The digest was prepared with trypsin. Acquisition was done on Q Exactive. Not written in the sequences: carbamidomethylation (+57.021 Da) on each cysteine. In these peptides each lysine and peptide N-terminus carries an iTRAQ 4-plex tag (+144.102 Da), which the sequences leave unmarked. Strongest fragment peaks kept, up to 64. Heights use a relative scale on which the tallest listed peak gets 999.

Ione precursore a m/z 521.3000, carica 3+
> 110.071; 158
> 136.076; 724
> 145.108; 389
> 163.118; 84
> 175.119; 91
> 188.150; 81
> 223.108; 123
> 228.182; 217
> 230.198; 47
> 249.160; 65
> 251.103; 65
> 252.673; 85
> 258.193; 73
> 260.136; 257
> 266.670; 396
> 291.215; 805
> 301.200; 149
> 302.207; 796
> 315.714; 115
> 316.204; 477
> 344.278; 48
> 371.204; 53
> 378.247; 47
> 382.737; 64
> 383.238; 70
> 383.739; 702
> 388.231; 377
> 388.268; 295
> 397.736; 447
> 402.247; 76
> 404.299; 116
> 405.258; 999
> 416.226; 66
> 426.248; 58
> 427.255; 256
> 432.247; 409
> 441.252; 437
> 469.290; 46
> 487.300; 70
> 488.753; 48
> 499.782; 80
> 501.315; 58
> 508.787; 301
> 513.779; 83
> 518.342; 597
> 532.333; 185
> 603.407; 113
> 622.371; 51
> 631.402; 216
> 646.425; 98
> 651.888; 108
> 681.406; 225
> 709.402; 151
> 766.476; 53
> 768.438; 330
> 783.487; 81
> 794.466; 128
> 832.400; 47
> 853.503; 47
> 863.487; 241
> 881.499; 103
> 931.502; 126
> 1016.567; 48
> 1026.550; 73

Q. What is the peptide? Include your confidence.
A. DKVYSYLNK (99%)

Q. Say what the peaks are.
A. 136.076 Imm-Y, 145.108 cleaved tag, 223.108 internal-YS-CO, 251.103 internal-YS, 260.136 b1, 266.670 b2 2+, 291.215 y1, 316.204 b3 2+, 388.231 y2-NH3, 397.736 b4 2+, 405.258 y2, 432.247 b5-H2O 2+, 441.252 b5 2+, 501.315 y3-NH3, 513.779 b6-H2O 2+, 518.342 y3, 532.333 b2, 603.407 a3, 622.371 internal-KVYS, 631.402 b3, 651.888 y8 2+, 681.406 y4, 766.476 a4, 768.438 y5, 794.466 b4, 853.503 a5, 863.487 b5-H2O, 881.499 b5, 931.502 y6, 1026.550 b6-H2O

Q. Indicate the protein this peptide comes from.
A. NPC intracellular cholesterol transporter 2 (Npc2, Q9Z0J0), residues 104 to 112.